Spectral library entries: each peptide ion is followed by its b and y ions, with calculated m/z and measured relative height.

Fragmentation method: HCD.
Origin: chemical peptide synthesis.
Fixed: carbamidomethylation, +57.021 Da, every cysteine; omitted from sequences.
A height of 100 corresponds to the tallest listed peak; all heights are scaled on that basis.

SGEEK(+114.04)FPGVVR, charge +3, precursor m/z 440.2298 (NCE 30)
145.061 9 = b2
175.119 10 = y1
264.169 40 = y5 2+
274.103 8 = b3
274.187 5 = y2
323.146 1 = b5 2+
373.256 6 = y3
403.146 6 = b4
430.277 43 = y4
527.330 100 = y5
645.284 10 = b5
674.398 8 = y6
792.352 5 = b6

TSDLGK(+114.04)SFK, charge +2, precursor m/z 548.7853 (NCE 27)
147.113 25 = y1
189.087 40 = b2
294.181 7 = y2
304.114 49 = b3
381.213 18 = y3
397.232 6 = y6 2+
417.198 7 = b4
454.745 14 = y7 2+
498.261 23 = y8 2+
623.351 12 = y4
680.373 100 = y5
716.357 9 = b6
793.457 44 = y6
908.484 99 = y7
995.516 27 = y8

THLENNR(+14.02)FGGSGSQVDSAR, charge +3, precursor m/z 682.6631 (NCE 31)
175.119 1 = y1
239.114 34 = b2
333.188 9 = y3
352.198 8 = b3
481.241 1 = b4
547.283 3 = y5
726.353 1 = y14 2+
783.374 12 = y15 2+
819.396 1 = y8
847.896 42 = y16 2+
857.401 2 = b16 2+
904.438 100 = y17 2+
1020.470 2 = y11